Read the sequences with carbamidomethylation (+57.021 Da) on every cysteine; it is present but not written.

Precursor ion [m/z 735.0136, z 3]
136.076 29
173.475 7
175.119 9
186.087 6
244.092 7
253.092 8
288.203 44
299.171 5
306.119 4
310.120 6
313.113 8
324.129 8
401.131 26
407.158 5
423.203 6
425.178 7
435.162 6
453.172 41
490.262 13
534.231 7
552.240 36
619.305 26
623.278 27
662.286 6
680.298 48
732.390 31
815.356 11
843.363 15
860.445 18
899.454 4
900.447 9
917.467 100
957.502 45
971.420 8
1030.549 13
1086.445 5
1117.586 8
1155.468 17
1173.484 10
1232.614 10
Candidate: [+27.9949]-HSAEVAGYQDSIGQLESDLR
Conf.: 0.90
Mods: formylation on the N-terminus
Molecular formula: C92H143N27O36
Share of listed intensity explained: 84%
Backbone bonds with an ion: 17 of 19
Protein match: Alpha-internexin (Ina, P46660)
Protein's organism: Mus musculus
Precursor neutral mass: 2202.019 Da
Stretches of unproven order: H1-S2, S17-D18
Annotated peaks: {"imm(Y)": 136.076, "y1": 175.119, "int(GQ)": 186.087, "int(QD)": 244.092, "b2": 253.092, "y2": 288.203, "int(IGQ)": 299.171, "b3-H2O": 306.119, "b3": 324.129, "int(YQD)": 407.158, "a4": 425.178, "b4-H2O": 435.162, "b4": 453.172, "y4": 490.262, "b5-H2O": 534.231, "b5": 552.240, "y5": 619.305, "b6": 623.278, "b7-H2O": 662.286, "b7": 680.298, "y6": 732.390, "b8": 843.363, "y7": 860.445, "y8-H2O": 899.454, "y8-NH3": 900.447, "y8": 917.467, "b9": 971.420, "y9": 1030.549, "b10": 1086.445, "y10": 1117.586, "b11-H2O": 1155.468, "b11": 1173.484, "y11": 1232.614}

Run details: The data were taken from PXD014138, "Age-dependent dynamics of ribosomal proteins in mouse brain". The sample originates from Mus musculus. The sample: strain: CD-1 IGS. Cleaved with trypsin. MS/MS acquired on Orbitrap Fusion.